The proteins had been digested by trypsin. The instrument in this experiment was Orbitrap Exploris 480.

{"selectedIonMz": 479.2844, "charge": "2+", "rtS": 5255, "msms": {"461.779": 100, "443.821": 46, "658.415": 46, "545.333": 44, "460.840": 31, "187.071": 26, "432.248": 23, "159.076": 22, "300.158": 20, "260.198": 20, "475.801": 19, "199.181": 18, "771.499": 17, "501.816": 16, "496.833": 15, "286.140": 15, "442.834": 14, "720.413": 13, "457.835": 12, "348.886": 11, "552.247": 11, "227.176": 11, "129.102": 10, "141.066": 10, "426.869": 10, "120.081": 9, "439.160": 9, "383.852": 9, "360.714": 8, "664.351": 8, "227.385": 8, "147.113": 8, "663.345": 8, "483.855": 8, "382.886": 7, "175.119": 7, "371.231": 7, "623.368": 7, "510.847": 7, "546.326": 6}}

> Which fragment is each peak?
147.113 y1+
260.198 y2+
432.248 y4+
545.333 y5+
658.415 y6+
771.499 y7+
187.071 b2+
300.158 b3+
129.102 y1-H2O+
159.076 a2+
286.140 int. IGD

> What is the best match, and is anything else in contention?
GEIIIGDLK 99%

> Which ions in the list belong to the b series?
b2 and b3.

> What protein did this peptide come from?
tRNA uridine 5-carboxymethylaminomethyl modification enzyme MnmG (mnmG, Q04MU9), residues 163 to 171.

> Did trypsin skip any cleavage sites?
Count: 0.